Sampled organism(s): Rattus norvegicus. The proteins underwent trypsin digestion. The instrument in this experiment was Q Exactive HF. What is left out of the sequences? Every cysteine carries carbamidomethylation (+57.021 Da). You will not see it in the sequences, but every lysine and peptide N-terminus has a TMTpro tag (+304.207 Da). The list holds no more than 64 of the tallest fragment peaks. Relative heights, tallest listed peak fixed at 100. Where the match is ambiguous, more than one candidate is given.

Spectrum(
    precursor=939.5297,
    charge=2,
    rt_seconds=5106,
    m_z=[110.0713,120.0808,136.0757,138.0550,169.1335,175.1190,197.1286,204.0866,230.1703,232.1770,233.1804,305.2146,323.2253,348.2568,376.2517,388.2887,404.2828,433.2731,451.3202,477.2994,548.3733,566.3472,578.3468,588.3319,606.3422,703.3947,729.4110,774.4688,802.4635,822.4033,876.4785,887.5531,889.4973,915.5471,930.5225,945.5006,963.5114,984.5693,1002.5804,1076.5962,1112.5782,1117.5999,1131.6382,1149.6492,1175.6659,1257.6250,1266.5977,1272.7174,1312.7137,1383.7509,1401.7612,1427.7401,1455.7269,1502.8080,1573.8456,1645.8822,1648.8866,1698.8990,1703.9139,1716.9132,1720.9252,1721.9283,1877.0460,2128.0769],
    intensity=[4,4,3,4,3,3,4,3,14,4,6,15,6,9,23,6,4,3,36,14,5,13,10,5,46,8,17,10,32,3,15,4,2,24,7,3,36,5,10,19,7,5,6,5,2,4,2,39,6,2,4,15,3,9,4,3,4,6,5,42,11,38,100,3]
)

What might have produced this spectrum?
ATEPVISFYDK (99%)

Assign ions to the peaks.
imm. F 120.0808
imm. Y 136.0757
int PV-CO 169.1335
int PV 197.1286
cleaved tag 305.2146
a1 348.2568
b1 376.2517
y1 451.3202
b2 477.2994
y2 566.3472
a3 578.3468
y7(2+) 588.3319
b3 606.3422
b4 703.3947
y3 729.4110
a5 774.4688
b5 802.4635
y4 876.4785
a6 887.5531
b6 915.5471
precursor-H2O(2+) 930.5225
y5-H2O 945.5006
y5 963.5114
b7-H2O 984.5693
b7 1002.5804
y6 1076.5962
b8-H2O 1131.6382
b8 1149.6492
y7 1175.6659
y8 1272.7174
b9 1312.7137
y9-H2O 1383.7509
y9 1401.7612
b10 1427.7401
y10 1502.8080

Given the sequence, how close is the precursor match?
The calculated m/z comes out at 939.5289, for an error of +0.9 ppm.

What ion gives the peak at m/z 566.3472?
The signal at m/z 566.3472 corresponds to y2, namely the last 2 residues (DK), charge 1+.

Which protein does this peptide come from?
Adenylate kinase isoenzyme 1 (Ak1, P39069), residues 156 to 166; it is shared, with other genes numbering 1.

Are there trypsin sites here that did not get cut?
Zero.